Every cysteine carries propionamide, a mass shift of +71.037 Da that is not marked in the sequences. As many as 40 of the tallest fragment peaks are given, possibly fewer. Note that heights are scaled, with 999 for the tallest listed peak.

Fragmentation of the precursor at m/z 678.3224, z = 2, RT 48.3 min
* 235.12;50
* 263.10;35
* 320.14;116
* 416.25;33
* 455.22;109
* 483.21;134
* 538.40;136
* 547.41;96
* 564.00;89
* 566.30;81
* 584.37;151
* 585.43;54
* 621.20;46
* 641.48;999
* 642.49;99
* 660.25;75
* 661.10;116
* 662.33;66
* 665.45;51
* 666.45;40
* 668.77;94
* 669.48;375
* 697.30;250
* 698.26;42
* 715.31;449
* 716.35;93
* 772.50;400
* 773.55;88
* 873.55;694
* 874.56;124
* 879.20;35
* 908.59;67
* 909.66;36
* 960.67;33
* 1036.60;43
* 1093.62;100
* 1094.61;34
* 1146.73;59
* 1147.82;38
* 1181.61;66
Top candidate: DFGYTMPQQIR
How sure: very strong, 99%
Other candidates: n/a
Chemical formula: C60H90N16O18S | Monoisotopic mass: 1354.6340 Da | Error: -2.7 ppm | Bond coverage: 7 of 10 | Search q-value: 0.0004 | Measured neutral mass: 1354.630 Da | Residues whose order the peaks leave open: D1-F2, P7-Q8, Q9-I10
Explained peaks: a2 (235.12); b2 (263.10); b3 (320.14); y3 (416.25); a4 (455.22); b4 (483.21); y9-H2O++ (538.40); y9++ (547.41); b5-H2O (566.30); b5 (584.37); b5 M+1 (585.43); y5 (641.48); y5 M+1 (642.49); precursor-H2O++ (669.48); b6-H2O (697.30); b6-H2O M+1 (698.26); b6 (715.31); b6 M+1 (716.35); y6 (772.50); y6 M+1 (773.55); y7 (873.55); y7 M+1 (874.56); y8 (1036.60); y9 (1093.62); y9 M+1 (1094.61); b10 (1181.61)

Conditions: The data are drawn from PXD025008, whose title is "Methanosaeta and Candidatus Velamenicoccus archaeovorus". Recorded for this sample: run type: fraction series; organism: Methanosaeta and Candidatus Velamenicoccus archaeovorus (enrichment culture); material: cells; medium: methanogenic medium with limonene as carbon source; fraction: gel slice 10. Digested with trypsin. Fragmentation: CID; instrument: LTQ Orbitrap Velos. Expect fragment mass errors of up to 0.5 m/z.